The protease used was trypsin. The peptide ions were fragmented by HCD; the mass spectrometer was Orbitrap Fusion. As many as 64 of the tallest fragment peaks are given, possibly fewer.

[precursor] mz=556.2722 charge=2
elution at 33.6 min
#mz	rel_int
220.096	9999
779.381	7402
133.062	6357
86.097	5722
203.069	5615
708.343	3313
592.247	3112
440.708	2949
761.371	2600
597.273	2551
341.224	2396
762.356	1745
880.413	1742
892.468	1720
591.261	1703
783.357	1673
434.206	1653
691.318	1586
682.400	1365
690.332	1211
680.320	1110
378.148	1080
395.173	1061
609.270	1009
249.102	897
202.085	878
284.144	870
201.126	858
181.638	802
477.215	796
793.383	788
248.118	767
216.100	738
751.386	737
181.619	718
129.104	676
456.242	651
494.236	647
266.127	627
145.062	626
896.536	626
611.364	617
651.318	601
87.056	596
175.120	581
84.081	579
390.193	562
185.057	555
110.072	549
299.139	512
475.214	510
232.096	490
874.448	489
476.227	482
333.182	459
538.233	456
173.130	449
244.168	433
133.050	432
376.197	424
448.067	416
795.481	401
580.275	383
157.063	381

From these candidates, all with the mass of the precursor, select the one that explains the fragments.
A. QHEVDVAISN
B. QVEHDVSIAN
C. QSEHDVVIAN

Option A.

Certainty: very high
Explained peaks: L/I immonium (86.097) | N immonium (87.056) | H immonium (110.072) | y1 (133.062) | int IS-CO (173.130) | int IS (201.126) | y2-H2O (202.085) | y2-NH3 (203.069) | y2 (220.096) | b2-H2O (248.118) | b2-NH3 (249.102) | b2 (266.127) | y3 (333.182) | b3-NH3 (378.148) | b7²⁺ (390.193) | b3 (395.173) | b4-H2O (476.227) | b4-NH3 (477.215) | b4 (494.236) | b5-H2O (591.261) | b5-NH3 (592.247) | b5 (609.270) | b6-H2O (690.332) | b6-NH3 (691.318) | b6 (708.343) | a7 (751.386) | b7-H2O (761.371) | b7-NH3 (762.356) | b7 (779.381) | b8-H2O (874.448) | b8 (892.468)